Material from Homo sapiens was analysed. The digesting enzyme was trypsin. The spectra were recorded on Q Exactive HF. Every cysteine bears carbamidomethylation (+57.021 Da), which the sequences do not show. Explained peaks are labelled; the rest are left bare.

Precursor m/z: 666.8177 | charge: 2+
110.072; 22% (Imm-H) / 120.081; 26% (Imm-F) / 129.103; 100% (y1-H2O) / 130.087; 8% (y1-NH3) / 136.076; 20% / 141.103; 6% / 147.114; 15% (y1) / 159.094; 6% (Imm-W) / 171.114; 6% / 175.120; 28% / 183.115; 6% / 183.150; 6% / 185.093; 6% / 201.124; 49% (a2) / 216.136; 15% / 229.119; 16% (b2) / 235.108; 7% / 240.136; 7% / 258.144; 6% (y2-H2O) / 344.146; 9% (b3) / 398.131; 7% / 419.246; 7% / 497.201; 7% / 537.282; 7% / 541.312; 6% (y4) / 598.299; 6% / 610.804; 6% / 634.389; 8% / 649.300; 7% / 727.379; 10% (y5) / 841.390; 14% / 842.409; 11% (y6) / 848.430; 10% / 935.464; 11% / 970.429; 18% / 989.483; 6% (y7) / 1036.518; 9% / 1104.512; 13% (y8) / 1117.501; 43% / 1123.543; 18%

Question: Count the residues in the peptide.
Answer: Peptide length = 10 residues.

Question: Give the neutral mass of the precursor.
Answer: In daltons, 1331.621, from (m/z − 1.00728) × 2.

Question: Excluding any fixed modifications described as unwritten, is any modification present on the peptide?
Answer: Negative.

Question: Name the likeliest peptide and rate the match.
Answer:
#1 DLDFDWHKEK [99%]